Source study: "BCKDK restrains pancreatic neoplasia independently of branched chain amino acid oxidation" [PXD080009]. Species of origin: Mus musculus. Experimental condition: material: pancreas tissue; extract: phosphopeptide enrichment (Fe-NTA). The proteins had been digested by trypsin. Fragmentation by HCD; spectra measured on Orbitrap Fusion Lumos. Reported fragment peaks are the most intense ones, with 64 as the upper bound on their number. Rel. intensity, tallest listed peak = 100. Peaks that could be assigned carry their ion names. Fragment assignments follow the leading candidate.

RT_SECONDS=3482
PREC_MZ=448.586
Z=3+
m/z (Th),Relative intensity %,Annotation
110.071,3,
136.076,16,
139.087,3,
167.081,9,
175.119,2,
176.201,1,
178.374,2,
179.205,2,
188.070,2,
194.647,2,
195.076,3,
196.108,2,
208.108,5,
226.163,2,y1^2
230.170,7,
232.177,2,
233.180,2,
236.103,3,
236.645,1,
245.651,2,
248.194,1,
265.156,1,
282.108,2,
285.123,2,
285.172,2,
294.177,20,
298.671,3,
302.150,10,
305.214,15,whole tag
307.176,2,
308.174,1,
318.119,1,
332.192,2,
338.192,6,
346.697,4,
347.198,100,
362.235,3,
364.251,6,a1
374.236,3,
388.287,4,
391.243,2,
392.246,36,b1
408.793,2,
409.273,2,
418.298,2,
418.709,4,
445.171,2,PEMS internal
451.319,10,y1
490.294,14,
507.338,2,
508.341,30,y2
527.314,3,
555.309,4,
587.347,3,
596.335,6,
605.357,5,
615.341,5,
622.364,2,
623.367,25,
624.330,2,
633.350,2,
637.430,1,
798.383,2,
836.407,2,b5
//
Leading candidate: [TMTpro]-SPEMSGK[TMTpro]
ID confidence: favoured
Measured neutral mass: 1342.736 Da